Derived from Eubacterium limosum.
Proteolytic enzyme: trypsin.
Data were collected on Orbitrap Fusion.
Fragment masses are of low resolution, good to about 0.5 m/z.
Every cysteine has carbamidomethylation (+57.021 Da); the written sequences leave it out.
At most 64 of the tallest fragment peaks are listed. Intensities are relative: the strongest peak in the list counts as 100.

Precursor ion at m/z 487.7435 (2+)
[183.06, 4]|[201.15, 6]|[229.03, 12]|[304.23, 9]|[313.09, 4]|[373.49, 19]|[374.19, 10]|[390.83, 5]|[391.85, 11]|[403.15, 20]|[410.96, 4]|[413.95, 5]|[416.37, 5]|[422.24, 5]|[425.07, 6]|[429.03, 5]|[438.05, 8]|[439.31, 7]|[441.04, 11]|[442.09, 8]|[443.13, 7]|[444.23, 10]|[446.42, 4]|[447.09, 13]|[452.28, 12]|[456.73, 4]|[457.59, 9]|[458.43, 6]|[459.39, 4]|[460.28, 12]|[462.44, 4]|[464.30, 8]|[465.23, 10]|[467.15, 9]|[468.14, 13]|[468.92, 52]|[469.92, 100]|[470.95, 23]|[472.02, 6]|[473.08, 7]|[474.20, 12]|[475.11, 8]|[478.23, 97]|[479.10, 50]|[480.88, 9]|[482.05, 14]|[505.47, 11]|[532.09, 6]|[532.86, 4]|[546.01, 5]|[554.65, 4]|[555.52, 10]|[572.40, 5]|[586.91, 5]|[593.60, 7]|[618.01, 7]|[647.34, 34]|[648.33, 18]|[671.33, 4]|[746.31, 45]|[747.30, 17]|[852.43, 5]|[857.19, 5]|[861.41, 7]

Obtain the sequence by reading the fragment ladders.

Charge 2+ and m/z 487.7435 put the neutral mass of the precursor at 973.472 Da.

y series read C-terminus first; origin at water plus a proton (19.018):
y2 304.23: +285.21 = tentatively E + R, or V + W, order unknown
y3 403.15: +98.92 = V
y4 532.09: +128.94 = E
y5 647.34: +115.25 = D
y6 746.31: +98.97 = V
y7 861.41: +115.10 = D
Gap between the last y ion and the whole peptide (MH+): 113.07 = L/I

Series: b; read from: N-terminus; start: a proton (1.007):
b2 229.03: +228.02 = tentatively D + L/I, or E + V, or M + P, or N + N, order unknown
b(n) 671.33: +442.30 = residues not identified by this step
Spacing between the final b ion and MH+ minus water: 285.14 = tentatively E + R, or V + W, order unknown

Combined: LDVDEV[285.21 Da]. These steps give only the mass of each gap. Leu and Ile weigh the same, so both are written L.

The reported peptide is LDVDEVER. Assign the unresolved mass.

ER weighs 285.144, for the gap of 285.21.
Total: 973.472 Da calculated, 973.472 Da from the precursor.

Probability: 0.99
Annotation: 201.15: a2+, 229.03: b2+, 304.23: y2+, 403.15: y3+, 425.07: b4-H2O+, 532.09: y4+, 647.34: y5+, 648.33: y5+ M+1, 671.33: b6+, 746.31: y6+, 747.30: y6+ M+1, 861.41: y7+